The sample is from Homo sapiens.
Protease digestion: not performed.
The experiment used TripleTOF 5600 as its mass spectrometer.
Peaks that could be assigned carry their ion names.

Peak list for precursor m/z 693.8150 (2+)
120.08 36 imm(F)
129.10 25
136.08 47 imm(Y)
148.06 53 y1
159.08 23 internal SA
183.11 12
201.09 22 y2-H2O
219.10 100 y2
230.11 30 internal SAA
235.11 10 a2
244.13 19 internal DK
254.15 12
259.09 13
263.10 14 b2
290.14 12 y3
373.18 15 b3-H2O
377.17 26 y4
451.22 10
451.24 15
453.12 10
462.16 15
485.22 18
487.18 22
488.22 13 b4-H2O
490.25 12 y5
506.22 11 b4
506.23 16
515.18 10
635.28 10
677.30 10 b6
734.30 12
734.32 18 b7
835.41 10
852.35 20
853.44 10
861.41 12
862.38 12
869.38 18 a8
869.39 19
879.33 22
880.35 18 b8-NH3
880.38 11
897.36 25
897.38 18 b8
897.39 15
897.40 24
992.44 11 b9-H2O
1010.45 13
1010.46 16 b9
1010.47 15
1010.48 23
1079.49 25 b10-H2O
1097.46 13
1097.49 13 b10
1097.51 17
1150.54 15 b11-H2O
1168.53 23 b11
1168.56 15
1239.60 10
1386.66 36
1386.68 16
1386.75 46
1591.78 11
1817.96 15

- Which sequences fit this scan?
  FDKDGNGYISAAE
How sure: near certain